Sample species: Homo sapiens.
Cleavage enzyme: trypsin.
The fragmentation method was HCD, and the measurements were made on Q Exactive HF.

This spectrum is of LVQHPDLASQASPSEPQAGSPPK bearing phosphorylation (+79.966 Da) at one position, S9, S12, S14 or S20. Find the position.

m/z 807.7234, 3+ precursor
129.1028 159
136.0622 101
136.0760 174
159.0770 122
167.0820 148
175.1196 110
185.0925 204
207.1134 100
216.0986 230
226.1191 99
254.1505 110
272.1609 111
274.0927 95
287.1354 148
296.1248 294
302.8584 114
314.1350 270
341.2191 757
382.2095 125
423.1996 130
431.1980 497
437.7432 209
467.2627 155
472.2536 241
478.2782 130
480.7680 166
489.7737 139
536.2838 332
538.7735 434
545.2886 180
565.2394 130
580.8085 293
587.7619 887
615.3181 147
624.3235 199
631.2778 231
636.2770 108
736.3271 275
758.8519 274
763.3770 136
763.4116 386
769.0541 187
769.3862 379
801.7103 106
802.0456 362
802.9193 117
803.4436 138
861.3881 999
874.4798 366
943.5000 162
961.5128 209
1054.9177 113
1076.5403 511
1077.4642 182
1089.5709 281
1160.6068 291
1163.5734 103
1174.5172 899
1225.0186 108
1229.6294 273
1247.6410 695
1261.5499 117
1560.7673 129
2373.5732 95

The peptide is LVQHPDLASQASPSEPQAGS[+79.9663]PPK; the site is S20. Compatible with y(8)++ at 431.1980, y(5) at 565.2394 and y(8) at 861.3881: S20. Not compatible: S14. There is a fit between y(11)++ at 587.7619, y(8) at 861.3881 and y(11) at 1174.5172 and S20, and none between y(11)++ at 587.7619, y(8) at 861.3881 and y(11) at 1174.5172 and S12. Judged by y(11)++ at 587.7619, y(8) at 861.3881 and y(11) at 1174.5172, the fit is to S20 and not to S9.

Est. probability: 0.99
Ions assigned: 129.1028: y(1)-H2O | 159.0770: AS internal | 167.0820: SP-H2O internal | 185.0925: SP internal | 216.0986: SQ internal | 226.1191: PQ internal | 254.1505: LAS-H2O internal | 272.1609: LAS internal | 287.1354: ASQ internal | 296.1248: PSE-H2O internal | 314.1350: PSE internal | 341.2191: b(3) | 382.2095: y(8)-H3PO4++ | 431.1980: y(8)++ | 437.7432: b(8)++ | 467.2627: y(5)-H3PO4 | 472.2536: b(9)-H2O++ | 478.2782: b(4) | 536.2838: b(10)-H2O++ | 538.7735: y(11)-H3PO4++ | 545.2886: b(10)++ | 565.2394: y(5) | 580.8085: b(11)++ | 587.7619: y(11)++ | 615.3181: b(12)-H2O++ | 624.3235: b(12)++ | 631.2778: y(12)++ | 636.2770: y(6) | 763.4116: y(8)-H3PO4 | 801.7103: prec-H2O+++ | 802.0456: prec-NH3+++ | 803.4436: b(7) | 861.3881: y(8) | 874.4798: b(8) | 943.5000: b(9)-H2O | 961.5128: b(9) | 1076.5403: y(11)-H3PO4 | 1077.4642: y(10) | 1089.5709: b(10) | 1160.6068: b(11) | 1163.5734: y(12)-H3PO4 | 1174.5172: y(11) | 1229.6294: b(12)-H2O | 1247.6410: b(12) | 1261.5499: y(12) | 1560.7673: b(15)